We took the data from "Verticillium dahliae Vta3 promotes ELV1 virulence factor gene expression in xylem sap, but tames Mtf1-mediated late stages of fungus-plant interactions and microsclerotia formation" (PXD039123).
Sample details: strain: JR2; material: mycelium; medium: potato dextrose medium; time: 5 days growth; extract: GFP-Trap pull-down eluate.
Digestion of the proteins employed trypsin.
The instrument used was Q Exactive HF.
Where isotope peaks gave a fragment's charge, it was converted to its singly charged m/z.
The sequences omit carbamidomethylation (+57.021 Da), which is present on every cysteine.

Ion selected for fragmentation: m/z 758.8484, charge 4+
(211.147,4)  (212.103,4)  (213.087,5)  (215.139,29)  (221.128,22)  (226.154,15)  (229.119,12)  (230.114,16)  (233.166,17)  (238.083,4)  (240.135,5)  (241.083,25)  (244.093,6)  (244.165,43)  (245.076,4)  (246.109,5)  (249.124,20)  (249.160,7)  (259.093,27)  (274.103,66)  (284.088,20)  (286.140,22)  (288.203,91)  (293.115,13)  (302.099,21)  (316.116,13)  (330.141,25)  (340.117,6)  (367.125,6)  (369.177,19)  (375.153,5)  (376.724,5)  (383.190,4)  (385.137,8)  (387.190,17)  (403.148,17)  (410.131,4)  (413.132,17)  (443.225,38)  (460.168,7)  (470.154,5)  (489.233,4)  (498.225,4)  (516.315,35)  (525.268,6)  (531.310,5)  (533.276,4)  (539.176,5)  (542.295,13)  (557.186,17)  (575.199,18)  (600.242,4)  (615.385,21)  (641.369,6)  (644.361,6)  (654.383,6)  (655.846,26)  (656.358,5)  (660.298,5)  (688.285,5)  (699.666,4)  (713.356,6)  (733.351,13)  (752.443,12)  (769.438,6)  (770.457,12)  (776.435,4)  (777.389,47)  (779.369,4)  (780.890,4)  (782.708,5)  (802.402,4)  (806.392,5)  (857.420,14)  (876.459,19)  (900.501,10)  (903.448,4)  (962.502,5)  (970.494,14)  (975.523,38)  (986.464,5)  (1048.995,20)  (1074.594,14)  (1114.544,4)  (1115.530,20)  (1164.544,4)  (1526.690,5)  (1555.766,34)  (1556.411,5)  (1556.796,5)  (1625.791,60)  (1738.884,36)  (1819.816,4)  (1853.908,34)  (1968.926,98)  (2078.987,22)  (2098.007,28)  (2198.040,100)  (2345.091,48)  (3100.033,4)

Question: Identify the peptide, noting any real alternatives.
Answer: SGEEGDIFTQDDLAEDRSGEEHVVEIR (prob. 0.99)

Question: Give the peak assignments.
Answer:
* 2198.04 = y19
* 1968.93 = y17
* 288.20 = y2
* 274.10 = b3
* 1625.79 = y14
* 2345.09 = y20
* 1738.88 = y15
* 516.32 = y4
* 1853.91 = y16
* 259.09 = internal-EE
* 655.85 = y11^2+
* 241.08 = internal-EE-18
* 2078.99 = y18-18
* 221.13 = internal-FT-28
* 286.14 = internal-GDI
* 302.10 = internal-EGD
* 615.39 = y5
* 284.09 = internal-EGD-18
* 1049.00 = y18^2+
* 249.12 = internal-FT
* 575.20 = b6
* 403.15 = b4
* 557.19 = b6-18
* 230.11 = internal-TQ
* 316.12 = internal-GEE
* 733.35 = y19^3+
* 229.12 = internal-DI
* 752.44 = y6
* 385.14 = b4-18
* 460.17 = b5
* 525.27 = y9-18^2+
* 713.36 = y12^2+
* 244.09 = internal-QD
* 375.15 = a4
* 688.29 = b7
* 376.72 = y6^2+
* 246.11 = a3
* 212.10 = internal-TQ-18
* 1164.54 = y20-17^2+
* 245.08 = internal-ED
* 699.67 = y18^3+

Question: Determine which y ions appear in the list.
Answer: y2, y4, y5, y6, y11, y12, y14, y15, y16, y17, y18, y19 and y20.

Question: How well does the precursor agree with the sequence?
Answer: Against the calculated m/z of 758.8483, the error is +0.1 ppm.

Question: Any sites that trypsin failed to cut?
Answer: Yes, 1; the enzyme did not cut after R17.

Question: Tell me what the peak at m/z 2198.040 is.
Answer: Peak at m/z 2198.040, assigned y19: the last 19 residues (TQDDLAEDRSGEEHVVEIR), charge 1+.